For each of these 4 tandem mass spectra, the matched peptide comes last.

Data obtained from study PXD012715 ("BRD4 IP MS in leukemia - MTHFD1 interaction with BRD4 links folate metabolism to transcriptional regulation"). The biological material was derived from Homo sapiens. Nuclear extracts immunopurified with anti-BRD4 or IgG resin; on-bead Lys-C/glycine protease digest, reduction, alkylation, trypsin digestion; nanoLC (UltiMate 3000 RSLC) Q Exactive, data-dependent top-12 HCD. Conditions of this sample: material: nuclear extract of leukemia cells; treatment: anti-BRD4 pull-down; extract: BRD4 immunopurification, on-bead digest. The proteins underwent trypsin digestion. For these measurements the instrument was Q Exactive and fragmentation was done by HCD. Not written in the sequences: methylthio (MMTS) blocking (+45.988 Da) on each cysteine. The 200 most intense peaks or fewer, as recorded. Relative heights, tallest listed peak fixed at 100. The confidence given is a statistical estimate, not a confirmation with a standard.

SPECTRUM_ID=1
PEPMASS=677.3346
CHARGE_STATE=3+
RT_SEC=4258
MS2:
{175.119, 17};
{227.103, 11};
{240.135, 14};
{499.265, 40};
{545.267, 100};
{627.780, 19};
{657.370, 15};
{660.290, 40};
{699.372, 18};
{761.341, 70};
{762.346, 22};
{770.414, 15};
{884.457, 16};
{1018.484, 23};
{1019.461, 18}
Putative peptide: RVQDLSAGGQGSLTDSGPER
Estimated confidence: 90%
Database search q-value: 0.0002; Taxon: Homo sapiens
Assignments:
y1+	175.119
internal PE	227.103
b4+	499.265
y5+	545.267
y6+	660.290
b6+	699.372
y7+	761.341
y7+ isotope	762.346
b7+	770.414
b9+	884.457
y10+	1018.484

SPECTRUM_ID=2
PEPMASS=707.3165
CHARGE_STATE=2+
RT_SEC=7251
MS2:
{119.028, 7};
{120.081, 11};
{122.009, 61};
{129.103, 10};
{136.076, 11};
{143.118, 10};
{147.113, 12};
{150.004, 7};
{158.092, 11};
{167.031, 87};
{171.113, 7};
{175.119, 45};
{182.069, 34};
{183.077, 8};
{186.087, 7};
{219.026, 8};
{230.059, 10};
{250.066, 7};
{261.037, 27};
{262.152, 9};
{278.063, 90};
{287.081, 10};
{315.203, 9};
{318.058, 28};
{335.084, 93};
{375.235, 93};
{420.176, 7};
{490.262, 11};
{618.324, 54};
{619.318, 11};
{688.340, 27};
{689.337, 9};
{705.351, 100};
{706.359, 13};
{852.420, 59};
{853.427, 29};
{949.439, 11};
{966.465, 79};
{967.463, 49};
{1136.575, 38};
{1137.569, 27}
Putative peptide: CQGLNFSGADLSR
Estimated confidence: 99%
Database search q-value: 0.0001; Taxon: Homo sapiens
Assignments:
imm. F	120.081
a1+	122.009
internal GL-CO	143.118
y1-NH3+	158.092
internal GL	171.113
y1+	175.119
internal QG	186.087
a2+	250.066
b2-NH3+	261.037
y2+	262.152
b2+	278.063
b3-NH3+	318.058
b3+	335.084
y3+	375.235
y4+	490.262
y6+	618.324
y7+	705.351
y7+ isotope	706.359
y8+	852.420
y8+ isotope	853.427
y9-NH3+	949.439
y9+	966.465
y9+ isotope	967.463
y11+	1136.575
y11+ isotope	1137.569

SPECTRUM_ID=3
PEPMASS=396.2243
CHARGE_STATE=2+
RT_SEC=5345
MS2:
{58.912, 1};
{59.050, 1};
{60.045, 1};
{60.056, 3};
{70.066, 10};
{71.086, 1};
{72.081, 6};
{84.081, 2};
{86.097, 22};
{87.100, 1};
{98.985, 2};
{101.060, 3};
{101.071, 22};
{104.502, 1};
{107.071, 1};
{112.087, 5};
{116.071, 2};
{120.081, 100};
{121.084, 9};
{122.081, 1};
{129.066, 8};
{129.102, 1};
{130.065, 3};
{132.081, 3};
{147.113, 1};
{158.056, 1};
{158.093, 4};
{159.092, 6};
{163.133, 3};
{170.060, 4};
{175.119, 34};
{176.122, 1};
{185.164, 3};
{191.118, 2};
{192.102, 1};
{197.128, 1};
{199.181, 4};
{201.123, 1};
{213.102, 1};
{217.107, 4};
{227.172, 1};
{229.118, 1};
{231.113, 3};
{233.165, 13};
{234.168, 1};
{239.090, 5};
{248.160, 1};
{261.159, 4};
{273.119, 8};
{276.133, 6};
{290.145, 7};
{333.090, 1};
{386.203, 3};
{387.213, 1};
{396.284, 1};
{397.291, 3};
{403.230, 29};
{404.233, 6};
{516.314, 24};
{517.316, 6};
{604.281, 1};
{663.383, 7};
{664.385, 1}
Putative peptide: GAFLIDR
Estimated confidence: 99%
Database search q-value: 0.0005; Taxon: Homo sapiens
Assignments:
imm. L/I	86.097
imm. L/I isotope	87.100
a2+	101.071
imm. R-NH3	112.087
imm. F	120.081
imm. F isotope	121.084
b2+	129.066
y1-NH3+	158.093
y1+	175.119
y1+ isotope	176.122
internal ID-CO	201.123
internal ID	229.118
internal FL-CO	233.165
internal FL-CO isotope	234.168
internal FL	261.159
y2-NH3+	273.119
b3+	276.133
y2+	290.145
y3-NH3+	386.203
y3+	403.230
y3+ isotope	404.233
y4+	516.314
y4+ isotope	517.316
y5+	663.383
y5+ isotope	664.385

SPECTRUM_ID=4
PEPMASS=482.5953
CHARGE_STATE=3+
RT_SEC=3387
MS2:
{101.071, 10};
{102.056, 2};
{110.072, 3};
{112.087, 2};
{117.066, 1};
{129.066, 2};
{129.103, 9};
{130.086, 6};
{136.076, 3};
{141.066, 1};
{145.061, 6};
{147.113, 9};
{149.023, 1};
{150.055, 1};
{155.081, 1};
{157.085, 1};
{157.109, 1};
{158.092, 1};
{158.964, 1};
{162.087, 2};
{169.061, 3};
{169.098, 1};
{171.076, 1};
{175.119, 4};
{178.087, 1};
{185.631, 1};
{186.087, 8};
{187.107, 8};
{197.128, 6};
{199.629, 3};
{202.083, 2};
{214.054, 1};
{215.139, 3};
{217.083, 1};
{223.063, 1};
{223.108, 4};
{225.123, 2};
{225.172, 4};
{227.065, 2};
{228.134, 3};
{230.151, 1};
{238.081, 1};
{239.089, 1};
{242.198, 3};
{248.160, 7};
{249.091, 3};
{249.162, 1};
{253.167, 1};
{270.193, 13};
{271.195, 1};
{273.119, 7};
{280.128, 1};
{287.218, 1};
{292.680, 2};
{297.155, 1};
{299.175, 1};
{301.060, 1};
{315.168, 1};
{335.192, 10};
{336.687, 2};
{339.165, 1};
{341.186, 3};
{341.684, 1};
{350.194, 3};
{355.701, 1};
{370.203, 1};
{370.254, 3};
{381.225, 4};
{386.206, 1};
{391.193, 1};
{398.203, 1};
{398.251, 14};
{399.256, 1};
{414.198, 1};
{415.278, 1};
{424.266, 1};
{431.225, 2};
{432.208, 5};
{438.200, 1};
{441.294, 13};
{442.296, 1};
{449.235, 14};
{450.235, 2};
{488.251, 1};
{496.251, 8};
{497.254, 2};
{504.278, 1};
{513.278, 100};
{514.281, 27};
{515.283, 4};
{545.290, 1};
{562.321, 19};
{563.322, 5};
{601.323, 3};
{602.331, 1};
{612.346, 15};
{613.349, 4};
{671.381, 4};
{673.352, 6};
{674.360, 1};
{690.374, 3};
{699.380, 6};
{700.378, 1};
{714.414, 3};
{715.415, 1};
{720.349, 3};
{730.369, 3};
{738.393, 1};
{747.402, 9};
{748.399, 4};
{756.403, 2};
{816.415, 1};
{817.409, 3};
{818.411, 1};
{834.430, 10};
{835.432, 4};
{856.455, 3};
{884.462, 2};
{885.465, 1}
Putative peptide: RLQDVSGQLNSTK
Estimated confidence: 99%
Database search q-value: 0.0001; Taxon: Homo sapiens
Assignments:
imm. Q	101.071
imm. R-NH3	112.087
internal SG-CO	117.066
y1-H2O+	129.103
y1-NH3+	130.086
internal SG	145.061
y1+	147.113
internal GQ-CO	158.092
internal VS-H2O	169.098
internal GQ	186.087
internal VS	187.107
b3++	199.629
internal NS	202.083
y4++	225.123
internal LN	228.134
y2-H2O+	230.151
a2+	242.198
y2+	248.160
y2+ isotope	249.162
b2-NH3+	253.167
b2+	270.193
b2+ isotope	271.195
internal SGQ	273.119
internal LNS-H2O	297.155
internal LNS	315.168
y3+	335.192
y6-H2O++	336.687
b6-H2O++	341.186
b6-H2O++ isotope	341.684
b6++	350.194
a3+	370.254
b3-NH3+	381.225
internal SGQL	386.206
b3+	398.251
b3+ isotope	399.256
y4-H2O+	431.225
y4-NH3+	432.208
y4+	449.235
y4+ isotope	450.235
b4-NH3+	496.251
b4-NH3+ isotope	497.254
b4+	513.278
b4+ isotope	514.281
b4+ 2nd isotope	515.283
y5-NH3+	545.290
y5+	562.321
y5+ isotope	563.322
b5+	612.346
b5+ isotope	613.349
a6+	671.381
y6-NH3+	673.352
y6-NH3+ isotope	674.360
y6+	690.374
b6+	699.380
b6+ isotope	700.378
y7-NH3+	730.369
b7-H2O+	738.393
y7+	747.402
y7+ isotope	748.399
b7+	756.403
y8-H2O+	816.415
y8-NH3+	817.409
y8-NH3+ isotope	818.411
y8+	834.430
y8+ isotope	835.432
b8+	884.462
b8+ isotope	885.465